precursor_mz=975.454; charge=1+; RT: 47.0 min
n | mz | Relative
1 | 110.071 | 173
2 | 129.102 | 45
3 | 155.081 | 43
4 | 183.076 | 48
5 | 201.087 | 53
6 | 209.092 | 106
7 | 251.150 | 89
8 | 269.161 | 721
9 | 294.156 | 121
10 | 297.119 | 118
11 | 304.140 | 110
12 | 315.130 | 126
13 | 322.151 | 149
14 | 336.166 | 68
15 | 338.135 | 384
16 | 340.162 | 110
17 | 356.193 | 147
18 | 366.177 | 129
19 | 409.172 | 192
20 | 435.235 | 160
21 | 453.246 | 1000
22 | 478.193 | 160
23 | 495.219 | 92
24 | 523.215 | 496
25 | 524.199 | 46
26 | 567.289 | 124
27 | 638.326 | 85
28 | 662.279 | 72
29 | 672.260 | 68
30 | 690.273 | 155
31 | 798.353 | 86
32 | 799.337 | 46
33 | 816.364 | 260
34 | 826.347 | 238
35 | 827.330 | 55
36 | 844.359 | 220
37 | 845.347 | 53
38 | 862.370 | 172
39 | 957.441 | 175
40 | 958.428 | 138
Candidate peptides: {"[Gln->pyro-Glu]-QPEANPSHL": 0.99}
Modified residues: cyclisation to pyroglutamate on the N-terminus
Protein match: Palladin (PALLD, Q8WX93)
Residues: 1363-1371
Observed mass: 974.447 Da
Residues whose order the peaks leave open: Q1-P2
Annotation:
| m/z | ion |
|---|---|
| 269.161 | y2 |
| 356.193 | y3 |
| 453.246 | y4 |
| 567.289 | y5 |
| 638.326 | y6 |
| 209.092 | b2 |
| 338.135 | b3 |
| 409.172 | b4 |
| 523.215 | b5 |
| 844.359 | b8 |
| 251.150 | y2-18 |
| 435.235 | y4-18 |
| 690.273 | b7-17 |
| 826.347 | b8-18 |
| 827.330 | b8-17 |
| 495.219 | a5 |
| 816.364 | a8 |
| 957.441 | p-18 |
| 958.428 | p-17 |
| 183.076 | internal-EA-18 |
| 201.087 | internal-EA |
| 297.119 | internal-EAN-18 |
| 304.140 | internal-PSH-18 |
| 315.130 | internal-EAN |
| 322.151 | internal-PSH |
| 110.071 | imm(H) |

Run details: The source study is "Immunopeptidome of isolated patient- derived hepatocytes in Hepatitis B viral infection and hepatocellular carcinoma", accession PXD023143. Organism(s): Homo sapiens. The sample: extract: HLA-I bound peptides (immunoprecipitation). Keep in mind that nobody digested this sample with a protease before measuring it. Acquisition: HCD on Orbitrap Fusion Lumos.